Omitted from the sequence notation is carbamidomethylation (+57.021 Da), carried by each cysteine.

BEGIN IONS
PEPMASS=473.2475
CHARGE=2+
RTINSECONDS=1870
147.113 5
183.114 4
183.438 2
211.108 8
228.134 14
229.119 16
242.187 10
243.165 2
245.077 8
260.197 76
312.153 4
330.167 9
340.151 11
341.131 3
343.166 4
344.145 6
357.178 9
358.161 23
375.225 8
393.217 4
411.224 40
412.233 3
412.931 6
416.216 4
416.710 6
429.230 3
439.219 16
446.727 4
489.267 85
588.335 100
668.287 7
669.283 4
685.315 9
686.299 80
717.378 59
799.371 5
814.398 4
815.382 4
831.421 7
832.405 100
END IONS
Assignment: LN(deam)EVNDLK, probability 99%
Calculated mass: 944.4815 Da | Mass error: -1.1 ppm | Explained intensity: 83% | Protein match: Merozoite surface protein MSA180 (PF3D7_1014100, Q8IJQ4) | Observed mass: 944.480 Da
What each peak is:
y1	147.113
y2	260.197
y3	375.225
y4	489.267
y5	588.335
y6	717.378
y7	832.405
y7^2+	416.710
b2	229.119
b3	358.161
b6	686.299
y2-H2O	242.187
y7-H2O	814.398
y7-NH3	815.382
b2-H2O	211.108
b3-H2O	340.151
b3-NH3	341.131
b4-H2O	439.219
b6-H2O	668.287
a3	330.167
internal N(deam)E	245.077
internal N(deam)EV	344.145

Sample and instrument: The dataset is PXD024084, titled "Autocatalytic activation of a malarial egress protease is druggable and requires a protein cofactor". In terms of species, the sample is from Plasmodium falciparum 3D7. Sample conditions: material: schizonts (in human erythrocytes); extract: anti-HA immunoprecipitate, SDS-PAGE gel band; fraction: gel band J. The digesting enzyme was trypsin. Peptides were fragmented with CID and the spectra were recorded on Orbitrap Fusion Lumos.